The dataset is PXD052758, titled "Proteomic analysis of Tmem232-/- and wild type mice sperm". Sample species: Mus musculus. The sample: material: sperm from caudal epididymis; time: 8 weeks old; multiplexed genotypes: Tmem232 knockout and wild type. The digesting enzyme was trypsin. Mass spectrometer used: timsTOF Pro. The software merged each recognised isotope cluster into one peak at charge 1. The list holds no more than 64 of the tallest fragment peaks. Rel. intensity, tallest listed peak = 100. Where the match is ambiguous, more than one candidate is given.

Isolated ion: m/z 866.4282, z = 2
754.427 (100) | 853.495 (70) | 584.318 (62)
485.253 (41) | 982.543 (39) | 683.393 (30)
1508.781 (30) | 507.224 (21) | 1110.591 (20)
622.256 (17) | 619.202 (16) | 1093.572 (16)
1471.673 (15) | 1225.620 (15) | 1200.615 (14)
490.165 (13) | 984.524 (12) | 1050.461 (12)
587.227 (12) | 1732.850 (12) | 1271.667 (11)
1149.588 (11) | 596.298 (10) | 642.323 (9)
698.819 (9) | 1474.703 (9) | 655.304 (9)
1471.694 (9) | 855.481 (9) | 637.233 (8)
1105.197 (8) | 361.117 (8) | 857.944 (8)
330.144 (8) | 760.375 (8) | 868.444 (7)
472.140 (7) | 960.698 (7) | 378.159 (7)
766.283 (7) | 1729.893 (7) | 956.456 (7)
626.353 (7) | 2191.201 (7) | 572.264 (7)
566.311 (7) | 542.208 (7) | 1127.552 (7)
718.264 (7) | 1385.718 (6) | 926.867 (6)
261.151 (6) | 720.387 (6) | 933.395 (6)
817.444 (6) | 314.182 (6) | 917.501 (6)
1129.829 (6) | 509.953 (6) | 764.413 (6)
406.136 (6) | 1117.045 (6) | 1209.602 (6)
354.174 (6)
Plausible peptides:
1. LFMDDQEVAVVYFR 99%
Molecular formula: C80H118N18O23S | Error: +4.6 ppm | Intensity explained: 52% | Cleavages seen: 9 of 13 | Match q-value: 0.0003
Labelled peaks:
485.253,y3
584.318,y4
683.393,y5
754.427,y6
853.495,y7
982.543,y8
1110.591,y9
1225.620,y10
1471.694,y12
507.224,b4
622.256,b5
566.311,y4-H2O
1093.572,y9-NH3
490.165,internal MDDQ